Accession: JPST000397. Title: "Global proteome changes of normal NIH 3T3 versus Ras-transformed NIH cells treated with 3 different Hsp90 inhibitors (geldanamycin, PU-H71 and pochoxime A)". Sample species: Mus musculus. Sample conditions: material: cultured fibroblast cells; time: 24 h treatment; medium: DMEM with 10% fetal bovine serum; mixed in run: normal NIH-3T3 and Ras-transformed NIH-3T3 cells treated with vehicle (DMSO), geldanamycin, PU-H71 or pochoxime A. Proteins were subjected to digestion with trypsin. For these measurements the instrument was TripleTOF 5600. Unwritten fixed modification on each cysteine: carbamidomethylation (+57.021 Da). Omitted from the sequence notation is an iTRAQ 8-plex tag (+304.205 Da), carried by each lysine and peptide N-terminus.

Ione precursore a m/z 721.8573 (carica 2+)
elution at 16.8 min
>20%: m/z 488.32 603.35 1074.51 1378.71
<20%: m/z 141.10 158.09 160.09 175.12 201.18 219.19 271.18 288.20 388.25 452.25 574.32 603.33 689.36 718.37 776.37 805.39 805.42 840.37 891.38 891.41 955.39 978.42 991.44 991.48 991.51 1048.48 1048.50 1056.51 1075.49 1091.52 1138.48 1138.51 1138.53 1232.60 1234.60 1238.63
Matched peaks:
y1 +R	175.12
y2 +L	288.20
y4 +SI	488.32
y5 +D	603.35
y6 +D	718.37
y7 +S	805.39
y9 +GE	991.48
b1 +M(+15.99)	452.25
b5	840.37
b6 +D	955.39
y1-NH3	158.09
y2-NH3	271.18
b5-CH4SO	776.37
b7-CH4SO	978.42
b8-CH4SO	1091.52
What it could be:
#1 M(+15.99)GESDDSILR (99%)
Elemental formula: C51[13C]7H99N16[15N]O23S
Theoretical neutral mass: 1441.7026 Da
Precursor error: -1.7 ppm
Intensity explained: 34%
Stretches of unproven order: G2-E3, S7-I8